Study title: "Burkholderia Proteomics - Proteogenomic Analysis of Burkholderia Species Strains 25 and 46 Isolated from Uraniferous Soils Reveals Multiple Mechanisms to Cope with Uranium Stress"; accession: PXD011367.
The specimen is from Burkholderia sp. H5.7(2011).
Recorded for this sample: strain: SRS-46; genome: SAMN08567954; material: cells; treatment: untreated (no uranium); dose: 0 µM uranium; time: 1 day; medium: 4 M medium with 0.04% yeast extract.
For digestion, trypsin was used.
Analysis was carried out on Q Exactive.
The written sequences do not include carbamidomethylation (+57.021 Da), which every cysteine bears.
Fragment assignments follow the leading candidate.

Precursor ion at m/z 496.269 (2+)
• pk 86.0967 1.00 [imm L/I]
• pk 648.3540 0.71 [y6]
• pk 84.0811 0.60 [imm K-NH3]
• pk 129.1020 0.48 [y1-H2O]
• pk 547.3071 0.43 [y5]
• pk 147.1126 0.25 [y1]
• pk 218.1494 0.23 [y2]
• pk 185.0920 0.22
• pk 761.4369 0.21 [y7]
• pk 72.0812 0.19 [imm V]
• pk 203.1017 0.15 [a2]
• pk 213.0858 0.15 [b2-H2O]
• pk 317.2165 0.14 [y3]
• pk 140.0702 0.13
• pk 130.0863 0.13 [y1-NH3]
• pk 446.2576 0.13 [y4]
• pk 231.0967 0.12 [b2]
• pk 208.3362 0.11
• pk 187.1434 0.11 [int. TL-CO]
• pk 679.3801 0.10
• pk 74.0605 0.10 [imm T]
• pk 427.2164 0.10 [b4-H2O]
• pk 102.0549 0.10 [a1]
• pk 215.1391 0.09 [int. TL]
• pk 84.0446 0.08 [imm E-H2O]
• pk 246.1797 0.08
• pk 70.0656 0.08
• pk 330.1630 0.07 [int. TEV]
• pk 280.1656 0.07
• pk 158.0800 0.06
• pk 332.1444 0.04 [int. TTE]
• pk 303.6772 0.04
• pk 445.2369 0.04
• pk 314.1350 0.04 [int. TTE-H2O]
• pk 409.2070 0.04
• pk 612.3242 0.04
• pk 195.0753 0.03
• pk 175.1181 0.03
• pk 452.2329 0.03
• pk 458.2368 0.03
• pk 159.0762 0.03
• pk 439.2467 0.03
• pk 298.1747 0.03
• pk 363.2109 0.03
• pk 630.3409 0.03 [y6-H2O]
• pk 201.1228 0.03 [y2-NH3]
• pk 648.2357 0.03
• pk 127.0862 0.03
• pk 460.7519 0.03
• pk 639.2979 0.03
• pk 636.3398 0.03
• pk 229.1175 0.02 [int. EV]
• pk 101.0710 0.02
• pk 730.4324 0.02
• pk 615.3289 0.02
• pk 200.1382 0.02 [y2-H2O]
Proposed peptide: ETLTTEVAK [99%]
Share of listed intensity explained: 80% | Bonds covered: 7 of 8 | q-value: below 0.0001